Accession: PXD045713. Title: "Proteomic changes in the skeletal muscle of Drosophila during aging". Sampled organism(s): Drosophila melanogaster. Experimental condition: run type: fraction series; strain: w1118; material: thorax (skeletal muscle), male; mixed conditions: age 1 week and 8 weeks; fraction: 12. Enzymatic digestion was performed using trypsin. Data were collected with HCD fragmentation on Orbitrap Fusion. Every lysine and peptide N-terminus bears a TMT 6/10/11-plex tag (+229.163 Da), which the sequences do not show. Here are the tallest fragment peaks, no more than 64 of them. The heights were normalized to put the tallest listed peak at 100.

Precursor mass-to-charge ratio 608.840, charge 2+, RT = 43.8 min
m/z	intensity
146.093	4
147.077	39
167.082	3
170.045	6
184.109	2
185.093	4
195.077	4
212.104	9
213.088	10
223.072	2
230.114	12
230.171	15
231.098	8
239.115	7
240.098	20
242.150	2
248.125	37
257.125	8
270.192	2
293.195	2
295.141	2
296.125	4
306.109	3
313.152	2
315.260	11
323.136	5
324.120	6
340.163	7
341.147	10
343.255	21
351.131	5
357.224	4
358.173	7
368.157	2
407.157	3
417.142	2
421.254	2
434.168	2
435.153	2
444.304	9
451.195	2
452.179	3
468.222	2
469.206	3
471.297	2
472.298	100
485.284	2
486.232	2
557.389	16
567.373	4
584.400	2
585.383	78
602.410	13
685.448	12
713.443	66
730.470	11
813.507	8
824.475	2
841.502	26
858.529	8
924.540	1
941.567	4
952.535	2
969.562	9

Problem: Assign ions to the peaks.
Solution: 147.077 = y1+, 248.125 = y2+, 343.255 = b1+, 472.298 = b2+, 585.383 = b3+, 713.443 = b4+, 841.502 = b5+, 969.562 = b6+, 230.114 = y2-H2O+, 231.098 = y2-NH3+, 358.173 = y3-H2O+, 486.232 = y4-H2O+, 567.373 = b3-H2O+, 824.475 = b5-NH3+, 952.535 = b6-NH3+, 315.260 = a1+, 444.304 = a2+, 557.389 = a3+, 685.448 = a4+, 813.507 = a5+, 941.567 = a6+, 242.150 = IQ internal, 257.125 = QQ internal, 230.171 = tag ion

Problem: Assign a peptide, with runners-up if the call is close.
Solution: {"IEIQQQTQ": "very strong"}

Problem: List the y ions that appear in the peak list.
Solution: y1 and y2.

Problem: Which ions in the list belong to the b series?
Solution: b1, b2, b3, b4, b5 and b6.

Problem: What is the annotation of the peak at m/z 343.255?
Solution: That peak, m/z 343.255, is b1+: the first residue (I), charge 1+.

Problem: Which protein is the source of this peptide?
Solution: Protein 4.1 homolog (cora, Q9V8R9), residues 1691 to 1698; it is shared, with other genes numbering 1.